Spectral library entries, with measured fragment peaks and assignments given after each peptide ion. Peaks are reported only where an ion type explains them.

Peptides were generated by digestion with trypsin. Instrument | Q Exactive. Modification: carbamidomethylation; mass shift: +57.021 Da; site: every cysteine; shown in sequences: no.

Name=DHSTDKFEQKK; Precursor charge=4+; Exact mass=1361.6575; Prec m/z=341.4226
Peak m/z;abundance;label
101.071;0.06;immonium Q
101.108;0.02;immonium K
110.072;0.42;immonium H
120.081;0.85;immonium F
129.103;1.00;y1-18
130.087;0.22;y1-17
147.113;0.16;y1
225.099;0.20;a2
235.083;0.12;b2-18
253.094;0.49;b2
258.182;0.02;y2-17
275.208;0.04;y2
322.115;0.07;b3-18
386.241;0.20;y3-17
403.266;0.03;y3
423.163;0.04;b4-18
441.175;0.02;b4
532.307;0.02;y4
538.194;0.03;b5-18
679.375;0.05;y5
Conf.: 99%